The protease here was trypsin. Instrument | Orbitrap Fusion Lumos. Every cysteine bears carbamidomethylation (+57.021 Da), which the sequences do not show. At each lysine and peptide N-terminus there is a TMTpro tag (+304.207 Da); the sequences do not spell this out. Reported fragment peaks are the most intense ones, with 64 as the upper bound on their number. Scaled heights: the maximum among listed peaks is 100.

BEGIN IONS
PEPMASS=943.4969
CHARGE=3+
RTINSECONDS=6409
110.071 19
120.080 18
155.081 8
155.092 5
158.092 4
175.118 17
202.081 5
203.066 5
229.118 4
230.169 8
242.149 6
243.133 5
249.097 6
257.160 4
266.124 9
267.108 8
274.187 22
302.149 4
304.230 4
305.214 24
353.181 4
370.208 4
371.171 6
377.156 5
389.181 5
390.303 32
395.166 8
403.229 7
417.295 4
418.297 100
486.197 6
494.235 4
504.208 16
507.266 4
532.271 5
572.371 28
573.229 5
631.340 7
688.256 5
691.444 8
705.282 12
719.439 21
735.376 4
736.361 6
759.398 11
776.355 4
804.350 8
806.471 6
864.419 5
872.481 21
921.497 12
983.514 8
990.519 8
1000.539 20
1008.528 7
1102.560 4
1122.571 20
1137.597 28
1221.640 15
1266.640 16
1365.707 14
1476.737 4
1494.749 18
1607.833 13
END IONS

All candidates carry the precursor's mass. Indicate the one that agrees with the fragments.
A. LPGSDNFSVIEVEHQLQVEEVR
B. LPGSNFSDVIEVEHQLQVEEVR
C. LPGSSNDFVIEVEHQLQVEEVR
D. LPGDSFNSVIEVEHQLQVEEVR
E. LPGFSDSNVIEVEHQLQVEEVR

Best fit: E

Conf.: confident
Explained peaks: immonium H 110.07, immonium F 120.08, PG internal 155.08, y(1)-NH3 158.09, y(1) 175.12, SN internal 202.08, SD internal 203.07, EV internal 229.12, QL internal 242.15, IE internal 243.13, EH-H2O internal 249.10, y(2)-NH3 257.16, HQ internal 266.12, EH internal 267.11, y(2) 274.19, PGF internal 302.15, cleaved tag 305.21, QLQ internal 370.21, EHQ-H2O internal 377.16, PGFS internal 389.18, a(1) 390.30, EHQ internal 395.17, y(3) 403.23, b(1) 418.30, VEHQ internal 494.24, PGFSD internal 504.21, HQLQ internal 507.27, y(4) 532.27, b(3) 572.37, y(5) 631.34, a(4) 691.44, b(4) 719.44, y(6) 759.40, b(5) 806.47, y(7) 872.48, b(6) 921.50, y(8)-NH3 983.51, b(7)-H2O 990.52, y(8) 1000.54, b(7) 1008.53, b(8) 1122.57, y(9) 1137.60, b(9) 1221.64, y(10) 1266.64, y(11) 1365.71, y(12)-H2O 1476.74, y(12) 1494.75, y(13) 1607.83